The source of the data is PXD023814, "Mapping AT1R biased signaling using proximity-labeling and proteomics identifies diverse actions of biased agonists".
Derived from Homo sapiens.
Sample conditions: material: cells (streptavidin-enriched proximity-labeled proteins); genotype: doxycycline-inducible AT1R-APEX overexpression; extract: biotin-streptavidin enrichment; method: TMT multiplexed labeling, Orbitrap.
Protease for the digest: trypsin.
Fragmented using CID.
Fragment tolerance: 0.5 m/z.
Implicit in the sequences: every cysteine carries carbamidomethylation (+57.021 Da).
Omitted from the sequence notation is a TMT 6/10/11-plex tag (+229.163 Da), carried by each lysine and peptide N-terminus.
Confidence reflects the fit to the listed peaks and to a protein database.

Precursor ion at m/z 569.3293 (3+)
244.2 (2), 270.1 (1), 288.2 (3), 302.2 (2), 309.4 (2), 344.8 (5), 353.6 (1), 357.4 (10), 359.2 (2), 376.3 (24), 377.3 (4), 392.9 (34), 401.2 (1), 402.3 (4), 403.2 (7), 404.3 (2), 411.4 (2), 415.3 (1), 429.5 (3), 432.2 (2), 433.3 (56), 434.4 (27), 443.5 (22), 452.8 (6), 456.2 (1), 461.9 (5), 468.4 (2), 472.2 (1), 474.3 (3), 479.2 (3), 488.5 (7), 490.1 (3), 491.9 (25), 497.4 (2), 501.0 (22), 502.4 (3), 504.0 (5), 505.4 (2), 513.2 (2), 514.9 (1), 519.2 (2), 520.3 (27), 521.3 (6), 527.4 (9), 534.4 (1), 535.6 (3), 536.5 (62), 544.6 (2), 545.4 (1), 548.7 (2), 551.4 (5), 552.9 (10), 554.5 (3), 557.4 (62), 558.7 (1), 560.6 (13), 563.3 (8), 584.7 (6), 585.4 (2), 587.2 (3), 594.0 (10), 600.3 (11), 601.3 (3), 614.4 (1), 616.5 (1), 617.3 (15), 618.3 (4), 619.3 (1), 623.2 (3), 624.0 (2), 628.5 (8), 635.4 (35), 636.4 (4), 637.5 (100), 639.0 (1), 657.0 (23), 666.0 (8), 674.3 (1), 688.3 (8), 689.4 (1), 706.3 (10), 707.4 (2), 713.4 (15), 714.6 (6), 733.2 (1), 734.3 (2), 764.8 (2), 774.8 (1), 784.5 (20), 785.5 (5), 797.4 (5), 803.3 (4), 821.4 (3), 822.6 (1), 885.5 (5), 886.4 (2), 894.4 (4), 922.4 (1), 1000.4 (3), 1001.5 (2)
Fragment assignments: 376.3 = y1 +K, 433.3 = y2 +G, 520.3 = y3 +S, 635.4 = y4 +D, 706.3 = y5 +A, 821.4 = y6 +D, 461.9 = y7++ +T, 600.3 = b4, 713.4 = b5 +L, 357.4 = b5++, 784.5 = b6 +A, 392.9 = b6++, 885.5 = b7 +T, 443.5 = b7++, 501.0 = b8++ +D, 536.5 = b9++ +A, 594.0 = b10++ +D, 637.5 = b11++ +S, 617.3 = y4-H2O, 688.3 = y5-H2O, 491.9 = b8-H2O++, 527.4 = b9-H2O++, 657.0 = b12-H2O++, 377.3 = y1 iso1, 521.3 = y3 iso1, 601.3 = b4 iso1, 636.4 = y4 iso1, 689.4 = y5-H2O iso1, 707.4 = y5 iso1, 714.6 = b5 iso1, 785.5 = b6 iso1, 886.4 = b7 iso1
Top hit: VATVLATDADSGK
Match confidence: high
Precursor mass error: -0.2 ppm; Explained intensity: 67%; Backbone bonds with an ion: 9 of 12; Protein match: Protocadherin-7 (PCDH7, O60245); Position in protein: 554-566